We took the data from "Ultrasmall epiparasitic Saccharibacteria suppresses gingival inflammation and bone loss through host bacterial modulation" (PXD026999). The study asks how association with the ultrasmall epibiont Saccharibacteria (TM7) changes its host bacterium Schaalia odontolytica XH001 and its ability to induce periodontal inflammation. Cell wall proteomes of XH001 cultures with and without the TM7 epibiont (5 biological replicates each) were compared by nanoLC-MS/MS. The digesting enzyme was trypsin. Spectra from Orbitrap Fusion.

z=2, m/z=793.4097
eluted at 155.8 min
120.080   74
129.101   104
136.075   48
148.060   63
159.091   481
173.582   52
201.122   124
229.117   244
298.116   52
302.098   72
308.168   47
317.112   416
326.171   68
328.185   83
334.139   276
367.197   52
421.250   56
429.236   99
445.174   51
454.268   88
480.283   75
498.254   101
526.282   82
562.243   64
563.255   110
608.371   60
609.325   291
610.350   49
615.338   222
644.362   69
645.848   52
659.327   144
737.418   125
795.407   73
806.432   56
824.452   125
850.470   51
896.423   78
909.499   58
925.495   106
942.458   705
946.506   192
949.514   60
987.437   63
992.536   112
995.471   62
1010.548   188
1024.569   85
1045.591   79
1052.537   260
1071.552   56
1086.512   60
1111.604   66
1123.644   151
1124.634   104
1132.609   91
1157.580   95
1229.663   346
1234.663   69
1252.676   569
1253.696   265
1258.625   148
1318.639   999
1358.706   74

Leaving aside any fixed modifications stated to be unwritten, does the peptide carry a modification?
No, none to report.

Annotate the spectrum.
{"y1": 148.060, "imm(W)": 159.091, "a2": 201.122, "b2": 229.117, "b3": 328.185, "y2": 334.139, "internal PPAT": 367.197, "b4": 429.236, "y3-H2O": 445.174, "internal PPATI": 480.283, "b5-H2O": 498.254, "internal PPATIE": 609.325, "b6": 644.362, "b9": 909.499, "y8": 942.458, "b10-H2O": 992.536, "b10": 1010.548, "y9-H2O": 1052.537, "y10": 1157.580, "b12-H2O": 1234.663, "b12": 1252.676, "y11": 1258.625}

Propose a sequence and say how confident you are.
LDVTSKPPATIEWE
Estimated confidence: firm, 99%

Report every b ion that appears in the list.
b2, b3, b4, b6, b9, b10 and b12.

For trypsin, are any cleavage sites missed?
Missed sites: 0.

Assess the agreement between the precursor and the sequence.
The calculated m/z comes out at 793.4090, for an error of +0.8 ppm.

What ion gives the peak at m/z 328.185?
The peak at m/z 328.185 belongs to b3, i.e. the first 3 residues (LDV), charge 1+.